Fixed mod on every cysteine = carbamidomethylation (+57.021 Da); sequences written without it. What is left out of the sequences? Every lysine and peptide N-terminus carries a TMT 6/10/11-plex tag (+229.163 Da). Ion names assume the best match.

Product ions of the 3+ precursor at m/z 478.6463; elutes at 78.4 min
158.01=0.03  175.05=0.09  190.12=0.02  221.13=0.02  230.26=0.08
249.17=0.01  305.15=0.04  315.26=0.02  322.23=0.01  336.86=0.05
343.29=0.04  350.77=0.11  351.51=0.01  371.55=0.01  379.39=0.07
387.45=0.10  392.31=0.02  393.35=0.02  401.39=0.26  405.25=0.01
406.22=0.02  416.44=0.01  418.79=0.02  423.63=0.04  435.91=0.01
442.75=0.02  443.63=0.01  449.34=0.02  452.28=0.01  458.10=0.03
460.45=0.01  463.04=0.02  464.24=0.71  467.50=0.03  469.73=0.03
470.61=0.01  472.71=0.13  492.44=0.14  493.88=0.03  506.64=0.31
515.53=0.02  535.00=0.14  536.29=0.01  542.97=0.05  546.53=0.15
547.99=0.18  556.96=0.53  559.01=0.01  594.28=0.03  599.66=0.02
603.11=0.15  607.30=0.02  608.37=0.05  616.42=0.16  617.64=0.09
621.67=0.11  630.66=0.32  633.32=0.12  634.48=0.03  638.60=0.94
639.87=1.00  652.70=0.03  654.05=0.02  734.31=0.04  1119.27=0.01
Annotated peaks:
175.05	y(1) +R
536.29	y(4) +ITF
633.32	y(5) +P
734.31	y(6) +T
546.53	y(7)(2+) +K
343.29	b(1) +L
350.77	b(2)(2+) +K
401.39	b(3)(2+) +T
506.64	b(5)(2+) +PI
556.96	b(6)(2+) +T
630.66	b(7)(2+) +F
158.01	y(1)-NH3
305.15	y(2)-NH3
406.22	y(3)-NH3
616.42	y(5)-NH3
547.99	b(6)-H2O(2+)
621.67	b(7)-H2O(2+)
315.26	a(1)
472.71	precursor-H2O(3+)
634.48	y(5)+i
Top candidate: LKTPITFR (confidence 99%)
Monoisotopic mass: 1432.9172 Da | Mass error: -0.1 ppm | Intensity explained: 39% | Backbone bonds with an ion: 7 of 7 | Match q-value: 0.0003 | Protein match: Coagulation factor X (F10, P00742) | Species: Homo sapiens

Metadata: Species of origin: Homo sapiens. Conditions of this sample: run type: fraction series; material: hiPSC-derived pancreatic endocrine cells and adult pancreatic islets (mixed in TMT pool); extract: basic pH reversed-phase peptide fraction. Proteins were proteolysed with trypsin. For these measurements the instrument was Orbitrap Fusion and fragmentation was done by CID. Fragments were measured at unit resolution, so match them within 0.5 m/z.